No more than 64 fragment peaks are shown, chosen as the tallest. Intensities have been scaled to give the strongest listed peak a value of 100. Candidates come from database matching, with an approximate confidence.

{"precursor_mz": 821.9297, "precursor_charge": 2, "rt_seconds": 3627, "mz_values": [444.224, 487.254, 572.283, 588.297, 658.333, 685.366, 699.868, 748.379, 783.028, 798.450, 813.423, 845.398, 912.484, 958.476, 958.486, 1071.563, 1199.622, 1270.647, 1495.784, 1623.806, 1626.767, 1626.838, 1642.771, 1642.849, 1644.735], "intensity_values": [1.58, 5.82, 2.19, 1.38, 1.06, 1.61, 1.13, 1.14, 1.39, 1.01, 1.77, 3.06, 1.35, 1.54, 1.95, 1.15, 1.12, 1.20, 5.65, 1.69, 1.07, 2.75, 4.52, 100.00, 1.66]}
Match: FPQAQIIDAATPENK, 99%
PTMs: none
Elemental formula: C73H115N19O24
Theoretical neutral mass: 1641.8362 Da
Precursor error: +5.2 ppm
Matched intensity: 89%
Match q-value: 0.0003
Precursor neutral mass: 1641.845 Da
Order not shown by the fragments: D8-A10, P12-K15
Assignments: {"b4": 444.224, "y4": 487.254, "b5": 572.283, "y5": 588.297, "b6": 685.366, "y13^2": 699.868, "y14^2": 748.379, "b7": 798.450, "prec-NH3^2": 813.423, "y8": 845.398, "y9": 958.486, "y10": 1071.563, "y11": 1199.622, "y12": 1270.647, "y14": 1495.784, "prec": 1642.849}

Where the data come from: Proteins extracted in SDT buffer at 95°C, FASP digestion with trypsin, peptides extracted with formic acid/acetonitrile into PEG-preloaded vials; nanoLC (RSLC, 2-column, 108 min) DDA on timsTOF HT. Proteins were cut into peptides with trypsin. The spectra were recorded on timsTOF HT.